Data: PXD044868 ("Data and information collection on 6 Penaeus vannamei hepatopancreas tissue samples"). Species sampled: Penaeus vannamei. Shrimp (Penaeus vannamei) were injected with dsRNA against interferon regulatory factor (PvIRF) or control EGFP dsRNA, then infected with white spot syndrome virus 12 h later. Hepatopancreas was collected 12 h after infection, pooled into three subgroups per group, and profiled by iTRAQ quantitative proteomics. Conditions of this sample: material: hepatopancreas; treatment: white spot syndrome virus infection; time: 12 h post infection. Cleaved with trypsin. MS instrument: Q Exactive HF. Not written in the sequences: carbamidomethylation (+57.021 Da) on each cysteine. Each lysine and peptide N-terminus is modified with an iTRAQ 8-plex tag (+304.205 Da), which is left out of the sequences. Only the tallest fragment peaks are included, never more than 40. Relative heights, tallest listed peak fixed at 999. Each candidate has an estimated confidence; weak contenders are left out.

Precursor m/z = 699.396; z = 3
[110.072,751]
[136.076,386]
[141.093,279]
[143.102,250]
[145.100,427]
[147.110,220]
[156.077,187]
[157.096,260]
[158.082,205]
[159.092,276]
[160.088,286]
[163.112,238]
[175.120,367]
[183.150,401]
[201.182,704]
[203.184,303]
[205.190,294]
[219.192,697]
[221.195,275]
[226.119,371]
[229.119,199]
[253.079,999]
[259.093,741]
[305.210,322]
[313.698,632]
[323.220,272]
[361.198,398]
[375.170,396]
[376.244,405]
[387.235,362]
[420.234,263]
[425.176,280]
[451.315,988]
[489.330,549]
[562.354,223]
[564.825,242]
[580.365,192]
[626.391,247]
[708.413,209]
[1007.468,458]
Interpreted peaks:
| m/z | ion |
|---|---|
| 110.072 | imm. H |
| 305.210 | whole tag |
| 313.698 | b3^2 |
| 375.170 | int NM[+15.9949]L |
| 376.244 | b1 |
| 387.235 | b4^2 |
| 451.315 | y1 |
| 489.330 | b2 |
| 562.354 | y2-17 |
| 564.825 | b7^2 |
| 626.391 | b3 |
| 708.413 | y3 |
Assignment: ALHFLQNM[+15.9949]LEQK
Chance of being right: 99%
Molecular formula: C80[13C]14H154N24[15N]2O25S | Intensity explained: 34% | Cleavages seen: 7 of 11 | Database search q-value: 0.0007 | Precursor neutral mass: 2095.166 Da | Cleavage: one end was not made by the enzyme | Order not shown by the fragments: L5-N7, M8-L9, E10-Q11